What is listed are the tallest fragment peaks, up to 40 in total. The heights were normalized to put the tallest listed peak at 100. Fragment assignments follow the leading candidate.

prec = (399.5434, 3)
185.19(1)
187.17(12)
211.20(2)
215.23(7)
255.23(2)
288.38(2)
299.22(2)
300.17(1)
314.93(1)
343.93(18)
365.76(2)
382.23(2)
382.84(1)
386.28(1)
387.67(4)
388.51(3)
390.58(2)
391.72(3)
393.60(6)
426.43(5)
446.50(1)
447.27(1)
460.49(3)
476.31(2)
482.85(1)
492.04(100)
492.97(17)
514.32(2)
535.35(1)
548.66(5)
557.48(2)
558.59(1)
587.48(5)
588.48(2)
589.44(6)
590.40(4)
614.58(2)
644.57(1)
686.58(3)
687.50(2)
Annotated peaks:
187.17,a(2)
215.23,b(2)
426.43,y(7)²⁺
492.04,y(8)²⁺
Assignment: TLMSFAVHYK (probable, 90%)
Chemical formula: C56H85N13O14S; Calculated monoisotopic mass: 1195.6060 Da; Mass error: +2.0 ppm; Explained intensity: 52%; Neutral mass: 1195.608 Da; Residues whose order the peaks leave open: T1-L2, S4-K10

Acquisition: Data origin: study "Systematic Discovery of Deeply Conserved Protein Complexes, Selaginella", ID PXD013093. Sampled organism(s): Selaginella moellendorffii. Recorded for this sample: run type: fraction series; material: green tissue; extract: native protein extract, size exclusion chromatography; fraction: SEC fraction 23. Protease used: trypsin. For these measurements the instrument was Orbitrap Fusion Lumos. MS2 resolution: low (0.5 m/z tolerance).